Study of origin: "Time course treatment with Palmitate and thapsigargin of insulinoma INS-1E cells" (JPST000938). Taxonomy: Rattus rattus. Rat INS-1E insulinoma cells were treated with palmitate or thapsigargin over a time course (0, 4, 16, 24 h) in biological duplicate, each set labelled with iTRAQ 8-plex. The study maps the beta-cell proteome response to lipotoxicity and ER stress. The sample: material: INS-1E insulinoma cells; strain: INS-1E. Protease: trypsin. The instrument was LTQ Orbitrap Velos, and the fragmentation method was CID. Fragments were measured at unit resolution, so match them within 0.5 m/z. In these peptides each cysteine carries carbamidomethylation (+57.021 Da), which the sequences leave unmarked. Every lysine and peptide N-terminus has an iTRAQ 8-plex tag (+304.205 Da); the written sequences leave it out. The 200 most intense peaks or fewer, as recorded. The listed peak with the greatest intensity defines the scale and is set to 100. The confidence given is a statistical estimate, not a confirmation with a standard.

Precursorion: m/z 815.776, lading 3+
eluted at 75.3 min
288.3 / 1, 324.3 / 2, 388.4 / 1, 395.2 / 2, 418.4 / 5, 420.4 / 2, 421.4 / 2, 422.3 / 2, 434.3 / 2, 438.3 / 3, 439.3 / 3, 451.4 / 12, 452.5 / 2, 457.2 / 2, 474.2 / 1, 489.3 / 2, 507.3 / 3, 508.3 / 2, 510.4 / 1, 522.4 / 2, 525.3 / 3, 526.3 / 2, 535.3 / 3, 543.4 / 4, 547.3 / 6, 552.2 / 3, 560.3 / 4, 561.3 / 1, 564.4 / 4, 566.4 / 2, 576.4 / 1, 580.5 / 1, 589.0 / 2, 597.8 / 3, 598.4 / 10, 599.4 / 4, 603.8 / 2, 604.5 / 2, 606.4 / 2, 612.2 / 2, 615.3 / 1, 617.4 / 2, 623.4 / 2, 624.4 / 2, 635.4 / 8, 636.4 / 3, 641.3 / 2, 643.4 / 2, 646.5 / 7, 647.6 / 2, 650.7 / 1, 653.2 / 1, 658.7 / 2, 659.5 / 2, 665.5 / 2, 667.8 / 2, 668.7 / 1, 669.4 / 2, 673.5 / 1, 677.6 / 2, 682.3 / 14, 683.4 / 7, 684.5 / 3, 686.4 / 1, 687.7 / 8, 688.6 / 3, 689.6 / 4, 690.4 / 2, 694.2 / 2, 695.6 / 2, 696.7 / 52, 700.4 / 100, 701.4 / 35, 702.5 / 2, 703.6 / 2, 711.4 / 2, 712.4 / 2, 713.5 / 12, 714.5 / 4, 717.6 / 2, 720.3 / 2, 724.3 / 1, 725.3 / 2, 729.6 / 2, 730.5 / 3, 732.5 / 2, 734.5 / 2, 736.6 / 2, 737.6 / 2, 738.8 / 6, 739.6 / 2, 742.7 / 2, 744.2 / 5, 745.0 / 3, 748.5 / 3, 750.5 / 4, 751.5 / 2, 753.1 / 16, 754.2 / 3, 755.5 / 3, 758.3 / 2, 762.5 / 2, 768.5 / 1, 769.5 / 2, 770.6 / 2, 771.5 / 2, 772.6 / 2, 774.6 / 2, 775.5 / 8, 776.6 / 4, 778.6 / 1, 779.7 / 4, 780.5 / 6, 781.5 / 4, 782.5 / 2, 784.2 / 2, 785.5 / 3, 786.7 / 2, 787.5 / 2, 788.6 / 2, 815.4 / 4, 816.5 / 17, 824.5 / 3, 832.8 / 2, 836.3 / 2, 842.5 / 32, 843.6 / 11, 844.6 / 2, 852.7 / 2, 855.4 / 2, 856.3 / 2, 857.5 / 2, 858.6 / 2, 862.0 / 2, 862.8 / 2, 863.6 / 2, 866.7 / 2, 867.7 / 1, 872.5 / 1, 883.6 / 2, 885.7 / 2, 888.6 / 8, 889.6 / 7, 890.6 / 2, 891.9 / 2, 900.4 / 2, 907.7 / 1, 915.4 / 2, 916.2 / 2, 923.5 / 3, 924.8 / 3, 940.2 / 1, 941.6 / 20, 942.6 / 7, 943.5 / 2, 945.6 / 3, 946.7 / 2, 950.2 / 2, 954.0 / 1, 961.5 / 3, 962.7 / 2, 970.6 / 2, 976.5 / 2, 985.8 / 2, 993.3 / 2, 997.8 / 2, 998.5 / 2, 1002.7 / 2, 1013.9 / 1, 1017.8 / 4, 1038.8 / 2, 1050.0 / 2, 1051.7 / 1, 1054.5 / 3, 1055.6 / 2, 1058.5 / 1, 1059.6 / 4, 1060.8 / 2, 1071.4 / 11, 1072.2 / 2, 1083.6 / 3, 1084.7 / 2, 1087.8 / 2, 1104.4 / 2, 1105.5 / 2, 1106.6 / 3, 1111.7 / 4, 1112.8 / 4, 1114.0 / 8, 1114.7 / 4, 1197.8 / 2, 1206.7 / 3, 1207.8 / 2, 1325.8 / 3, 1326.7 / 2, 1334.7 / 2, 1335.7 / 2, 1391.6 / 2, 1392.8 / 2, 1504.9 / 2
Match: LEVELGNM[+15.9949]QGLVEDFK, probability 99%
PTMs: oxidation on M8
Chemical formula: C94[13C]14H177N25[15N]2O34S
Monoisotopic mass: 2444.3082 Da
Backbone bonds with an ion: 15 of 15
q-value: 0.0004
Protein: Keratin, type II cytoskeletal 8 (Krt8, Q10758)
Neutral mass: 2444.306 Da
Labelled peaks: 418.4 = b1 | 451.4 = y1 | 452.5 = y1 isotope | 547.3 = b2 | 598.4 = y2 | 599.4 = y2 isotope | 646.5 = b3 | 647.6 = b3 isotope | 696.7 = b10(2+) | 713.5 = y3 | 714.5 = y3 isotope | 753.1 = b11(2+) | 775.5 = b4 | 776.6 = b4 isotope | 824.5 = y4-18 | 842.5 = y4 | 843.6 = y4 isotope | 888.6 = b5 | 923.5 = y5-18 | 941.6 = y5 | 942.6 = y5 isotope | 945.6 = b6 | 946.7 = b6 isotope | 1059.6 = b7 | 1060.8 = b7 isotope | 1111.7 = y7 | 1206.7 = b8 | 1207.8 = b8 isotope